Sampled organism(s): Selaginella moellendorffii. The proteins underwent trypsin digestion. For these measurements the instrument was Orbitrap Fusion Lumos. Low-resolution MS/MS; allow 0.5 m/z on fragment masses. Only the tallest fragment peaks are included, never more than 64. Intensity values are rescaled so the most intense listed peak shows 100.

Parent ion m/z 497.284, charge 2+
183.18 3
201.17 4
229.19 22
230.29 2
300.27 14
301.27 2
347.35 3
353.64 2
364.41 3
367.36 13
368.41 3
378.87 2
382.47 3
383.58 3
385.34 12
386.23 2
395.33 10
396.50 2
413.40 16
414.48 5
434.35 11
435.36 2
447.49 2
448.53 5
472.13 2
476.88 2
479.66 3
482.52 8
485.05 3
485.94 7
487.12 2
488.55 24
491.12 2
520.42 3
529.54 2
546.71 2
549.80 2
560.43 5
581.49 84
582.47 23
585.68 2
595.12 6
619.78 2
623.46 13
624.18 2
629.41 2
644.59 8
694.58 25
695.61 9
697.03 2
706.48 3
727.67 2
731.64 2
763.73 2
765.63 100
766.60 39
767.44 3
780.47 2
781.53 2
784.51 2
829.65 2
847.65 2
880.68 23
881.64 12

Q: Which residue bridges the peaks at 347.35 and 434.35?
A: They sit 87.00 apart, and that matches serine (S) (residue mass 87.03).

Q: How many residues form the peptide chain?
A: 9 residues.

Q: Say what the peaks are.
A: 347.35 -> y3 +SIK, 434.35 -> y4 +S, 581.49 -> y5 +F, 694.58 -> y6 +I, 765.63 -> y7 +A, 880.68 -> y8 +D, 229.19 -> b2 +ID, 300.27 -> b3 +A, 413.40 -> b4 +I, 560.43 -> b5 +F, 847.65 -> b8 +SSI, 395.33 -> b4-H2O, 629.41 -> b6-H2O, 201.17 -> a2, 385.34 -> a4, 706.48 -> a7, 488.55 -> prec-H2O 2+, 396.50 -> b4-H2O isotope, 414.48 -> b4 isotope, 435.36 -> y4 isotope, 582.47 -> y5 isotope, 695.61 -> y6 isotope, 766.60 -> y7 isotope, 881.64 -> y8 isotope

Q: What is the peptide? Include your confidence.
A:
  IDAIFSSIK 99%

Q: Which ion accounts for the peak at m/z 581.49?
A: Peak at m/z 581.49, assigned y5: the last 5 residues (FSSIK), charge 1+.

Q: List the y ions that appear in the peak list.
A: y3, y4, y5, y6, y7 and y8.

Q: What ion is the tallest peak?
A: The signal at m/z 765.63 is annotated y7: the last 7 residues (AIFSSIK), charge 1+.